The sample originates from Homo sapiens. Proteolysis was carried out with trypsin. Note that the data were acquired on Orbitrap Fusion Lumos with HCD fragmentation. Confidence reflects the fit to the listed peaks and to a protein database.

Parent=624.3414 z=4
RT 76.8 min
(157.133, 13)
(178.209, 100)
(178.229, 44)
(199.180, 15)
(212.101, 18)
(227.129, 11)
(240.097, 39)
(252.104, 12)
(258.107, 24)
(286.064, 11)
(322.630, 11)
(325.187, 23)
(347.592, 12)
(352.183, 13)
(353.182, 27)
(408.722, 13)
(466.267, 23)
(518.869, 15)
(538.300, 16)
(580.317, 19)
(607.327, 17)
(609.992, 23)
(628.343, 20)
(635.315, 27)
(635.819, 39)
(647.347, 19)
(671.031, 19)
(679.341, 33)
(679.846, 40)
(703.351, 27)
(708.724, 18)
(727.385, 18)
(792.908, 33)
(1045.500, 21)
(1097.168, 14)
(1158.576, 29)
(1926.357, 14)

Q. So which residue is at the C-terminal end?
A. Lysine, i.e. K.

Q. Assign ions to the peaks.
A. {"703.351": "y5", "352.183": "y5^2+", "408.722": "y6^2+", "1045.500": "y8", "1158.576": "y9", "679.341": "y11^2+", "792.908": "y13^2+", "647.347": "y15^3+", "671.031": "y16^3+", "708.724": "y17^3+", "258.107": "b2", "635.315": "y10-NH3^2+", "727.385": "y12-NH3^2+", "240.097": "b2-H2O", "353.182": "b3-H2O", "466.267": "b4-H2O", "635.819": "y10-NH3^2+ iso1", "679.846": "y11^2+ iso1"}

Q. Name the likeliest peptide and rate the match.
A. {"EQLLALK[GG]NLAQLNDIHQQYK": "99%"}